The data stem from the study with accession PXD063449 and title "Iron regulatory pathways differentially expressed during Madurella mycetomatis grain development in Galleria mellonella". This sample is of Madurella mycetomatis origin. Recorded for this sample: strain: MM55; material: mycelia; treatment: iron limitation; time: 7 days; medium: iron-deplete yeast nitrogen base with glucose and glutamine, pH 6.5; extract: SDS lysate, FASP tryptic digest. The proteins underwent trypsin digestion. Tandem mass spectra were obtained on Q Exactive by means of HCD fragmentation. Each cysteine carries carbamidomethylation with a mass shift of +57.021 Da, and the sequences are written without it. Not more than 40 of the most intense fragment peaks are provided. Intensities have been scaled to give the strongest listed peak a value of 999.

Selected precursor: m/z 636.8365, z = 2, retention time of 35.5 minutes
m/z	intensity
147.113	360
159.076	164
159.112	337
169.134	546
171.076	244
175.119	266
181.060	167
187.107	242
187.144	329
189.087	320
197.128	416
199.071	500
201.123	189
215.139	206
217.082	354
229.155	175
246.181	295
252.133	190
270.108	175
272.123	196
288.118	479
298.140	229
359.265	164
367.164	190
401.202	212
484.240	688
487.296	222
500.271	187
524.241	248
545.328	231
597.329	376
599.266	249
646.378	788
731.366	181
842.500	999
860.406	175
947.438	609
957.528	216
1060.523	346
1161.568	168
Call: ESVDPVTGEIVK
How sure: 99%
Chemical formula: C55H93N13O21
Calculated monoisotopic mass: 1271.6609 Da
Precursor error: -1.9 ppm
Explained intensity: 52%
Bonds covered: 8 of 11
Source protein: Anoctamin-10 (MMYC01_203609, A0A175W9Q3)
Position in protein: 261-272
Protein's organism: Madurella mycetomatis
Precursor neutral mass: 1271.658 Da
Peak annotations: y1+ = 147.113; a2+ = 189.087; b2-H2O+ = 199.071; b2+ = 217.082; y2-NH3+ = 229.155; y2+ = 246.181; int(TGE-H2O) = 270.108; int(TGE) = 288.118; b3-H2O+ = 298.140; y3+ = 359.265; int(TGEI) = 401.202; int(PVTGE) = 484.240; y5+ = 545.328; int(PVTGEI) = 597.329; y6+ = 646.378; y8+ = 842.500; y9+ = 957.528